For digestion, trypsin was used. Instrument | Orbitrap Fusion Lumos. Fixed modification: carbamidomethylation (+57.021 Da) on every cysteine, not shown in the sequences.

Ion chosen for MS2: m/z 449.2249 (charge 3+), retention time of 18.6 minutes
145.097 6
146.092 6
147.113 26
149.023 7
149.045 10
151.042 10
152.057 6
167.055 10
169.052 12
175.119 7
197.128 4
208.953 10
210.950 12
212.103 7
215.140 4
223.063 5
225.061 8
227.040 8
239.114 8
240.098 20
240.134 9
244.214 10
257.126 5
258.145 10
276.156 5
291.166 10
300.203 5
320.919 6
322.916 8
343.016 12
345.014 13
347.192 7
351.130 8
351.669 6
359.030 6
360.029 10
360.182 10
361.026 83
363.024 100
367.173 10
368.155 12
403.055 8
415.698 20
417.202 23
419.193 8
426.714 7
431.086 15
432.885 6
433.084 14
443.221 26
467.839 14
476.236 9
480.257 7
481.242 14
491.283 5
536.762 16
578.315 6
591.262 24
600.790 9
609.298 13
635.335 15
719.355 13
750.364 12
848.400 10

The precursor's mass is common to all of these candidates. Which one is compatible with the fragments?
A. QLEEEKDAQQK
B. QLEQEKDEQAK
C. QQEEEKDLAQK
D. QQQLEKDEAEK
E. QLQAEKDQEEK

QQQLEKDEAEK, listed as D. Match counts for b and y ions: 2 for A, 2 for B, 3 for C, 11 for D and 3 for E.

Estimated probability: 99%
Identified fragments: 147.113 (y1) | 239.114 (b2-H2O) | 240.098 (b2-NH3) | 257.126 (b2) | 258.145 (y2-H2O) | 276.156 (y2) | 347.192 (y3) | 351.669 (y6-NH3^2+) | 360.182 (y6^2+) | 367.173 (b3-H2O) | 368.155 (b3-NH3) | 415.698 (y7-H2O^2+) | 426.714 (b7-H2O^2+) | 443.221 (parent-H2O^3+) | 476.236 (y4) | 480.257 (b4-H2O) | 481.242 (y8^2+) | 536.762 (y9-NH3^2+) | 591.262 (y5) | 600.790 (y10-NH3^2+) | 609.298 (y10^2+) | 719.355 (y6) | 848.400 (y7)